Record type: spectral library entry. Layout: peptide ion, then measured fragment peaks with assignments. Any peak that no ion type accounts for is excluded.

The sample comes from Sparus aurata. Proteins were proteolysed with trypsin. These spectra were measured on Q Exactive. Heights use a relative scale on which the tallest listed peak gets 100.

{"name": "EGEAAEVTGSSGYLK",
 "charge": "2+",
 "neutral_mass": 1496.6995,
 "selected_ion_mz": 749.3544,
 "productMz": [115.086, 129.101, 130.086, 136.075, 143.081, 147.112, 169.060, 173.091, 173.127, 187.070, 201.085, 201.122, 258.107, 260.195, 272.122, 298.101, 316.112, 369.137, 440.174, 458.185, 480.276, 567.309, 569.215, 711.362, 812.408, 911.479, 1040.517, 1111.553, 1182.590],
 "height": [21, 62, 33, 20, 24, 49, 30, 18, 16, 37, 42, 21, 29, 17, 17, 61, 38, 74, 30, 17, 15, 21, 18, 50, 100, 45, 68, 41, 13],
 "label": ["int(AA-28)", "y1-18", "y1-17", "imm. Y", "int(AA)", "y1", "b2-18", "int(EA-28)", "int(VT-28)", "b2", "int(EA)", "int(VT)", "int(GEA)", "y2", "int(EAA)", "b3-18", "b3", "b4-18", "b5-18", "b5", "y4", "y5", "b6-18", "y7", "y8", "y9", "y10", "y11", "y12"]}
Certainty: almost certain

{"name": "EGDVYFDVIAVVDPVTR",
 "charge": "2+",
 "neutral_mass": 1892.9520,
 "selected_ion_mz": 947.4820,
 "productMz": [136.075, 169.133, 171.112, 173.128, 175.118, 185.091, 197.128, 201.122, 213.086, 263.138, 284.087, 302.097, 373.170, 383.154, 401.164, 426.164, 455.259, 472.286, 546.218, 564.228, 587.313, 686.381, 785.449, 856.485, 925.391, 969.569, 1068.638, 1183.666, 1330.734, 1493.792],
 "height": [25, 7, 5, 6, 19, 5, 9, 10, 5, 5, 13, 20, 13, 10, 8, 9, 6, 100, 7, 5, 12, 15, 18, 39, 5, 34, 13, 21, 23, 14],
 "label": ["imm. Y", "int(PV-28)", "int(AV)", "int(VT-28)", "y1", "int(DP-28)", "int(PV)", "int(VT)", "int(DP)", "int(VY)", "b3-18", "b3", "a4", "b4-18", "b4", "int(YFD)", "y4-17", "y4", "b5-18", "b5", "y5", "y6", "y7", "y8", "b8", "y9", "y10", "y11", "y12", "y13"]}
Certainty: almost certain

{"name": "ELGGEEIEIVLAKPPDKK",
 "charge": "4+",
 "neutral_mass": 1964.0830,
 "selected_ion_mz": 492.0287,
 "productMz": [143.117, 147.112, 157.133, 171.112, 185.128, 185.164, 187.071, 187.107, 200.138, 213.159, 215.138, 225.122, 243.133, 244.092, 259.091, 275.207, 339.165, 370.238, 373.133, 438.233, 448.780, 468.209, 486.219, 487.285, 498.314, 554.856, 566.328, 584.337, 597.249, 610.370, 615.260, 619.376, 712.431, 783.468, 896.551, 995.623],
 "height": [17, 49, 17, 13, 14, 33, 17, 35, 24, 21, 57, 17, 38, 30, 19, 34, 14, 10, 16, 30, 30, 14, 10, 11, 33, 10, 15, 100, 16, 9, 19, 18, 16, 25, 25, 10],
 "label": ["int(LG-28)", "y1", "int(LA-28)", "int(LG)", "int(LA)", "int(IV-28)", "int(GE)", "y3-17^2", "int(AK)", "int(IV)", "a2", "b2-18", "b2", "int(GGE)", "int(EE)", "y2", "b4-18", "y10^3", "int(GGEE)", "int(KPPD)", "y8^2", "b5-18", "b5", "y4", "y9^2", "y10^2", "y5-18", "y5", "b6-18", "y11-18^2", "b6", "y11^2", "y6", "y7", "y8", "y9"]}
Certainty: almost certain

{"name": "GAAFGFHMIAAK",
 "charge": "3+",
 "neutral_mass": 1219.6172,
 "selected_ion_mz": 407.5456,
 "productMz": [86.097, 101.071, 104.053, 110.071, 120.080, 129.065, 129.102, 130.086, 147.112, 177.101, 191.117, 200.102, 200.138, 201.122, 205.096, 218.149, 219.112, 269.105, 276.133, 289.185, 335.687, 342.154, 382.189, 402.269, 409.221, 437.731, 473.194, 511.265, 533.310, 670.367, 874.455],
 "height": [71, 66, 5, 24, 100, 43, 35, 24, 34, 6, 25, 6, 5, 4, 3, 10, 7, 4, 5, 7, 15, 9, 4, 6, 5, 13, 6, 9, 11, 10, 8],
 "label": ["imm. L/I", "a2", "imm. M", "imm. H", "imm. F", "b2", "y1-18", "y1-17", "y1", "int(FG-28)", "int(AF-28)", "b3", "y2-18", "y2-17", "int(FG)", "y2", "int(AF)", "int(HM)", "int(AFG)", "y3", "y6^2", "int(GFH)", "int(HMI)", "y4", "y7^2", "y8^2", "int(GFHM)", "y9^2", "y5", "y6", "y8"]}
Certainty: almost certain

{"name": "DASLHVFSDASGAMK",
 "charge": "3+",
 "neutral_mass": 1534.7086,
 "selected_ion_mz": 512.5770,
 "productMz": [110.071, 120.080, 129.102, 130.086, 145.060, 147.112, 159.076, 187.070, 203.065, 209.139, 216.097, 237.133, 251.149, 256.091, 260.141, 274.102, 278.152, 287.134, 320.170, 338.180, 349.189, 350.217, 406.210, 409.217, 437.249, 493.242, 496.249, 506.234, 524.244, 546.266, 564.278, 575.269, 595.317, 605.301, 623.312, 675.326, 679.305, 748.326, 766.336, 770.379, 857.411, 895.392, 913.404, 972.437, 1012.472, 1149.532],
 "height": [42, 29, 12, 9, 2, 17, 100, 28, 4, 12, 8, 14, 9, 3, 2, 4, 18, 3, 11, 37, 7, 4, 17, 2, 11, 26, 4, 4, 12, 2, 19, 14, 2, 3, 10, 7, 12, 3, 19, 3, 3, 4, 30, 4, 17, 2],
 "label": ["imm. H", "imm. F", "y1-18", "y1-17", "int(SG)", "y1", "a2", "b2", "int(SD)", "int(HV-28)", "int(ASG)", "int(HV)", "int(LH)", "b3-18", "y2-18", "b3", "y2", "int(ASGA)", "int(SLH-18)", "int(SLH)", "y3", "int(LHV)", "y4", "int(ASLH)", "int(SLHV)", "y5", "a5", "b5-18", "b5", "y6-18", "y6", "y11^2", "a6", "b6-18", "b6", "y13^2", "y7", "y8-18", "y8", "b7", "b8", "y9-18", "y9", "b9", "y10", "y11"]}
Certainty: almost certain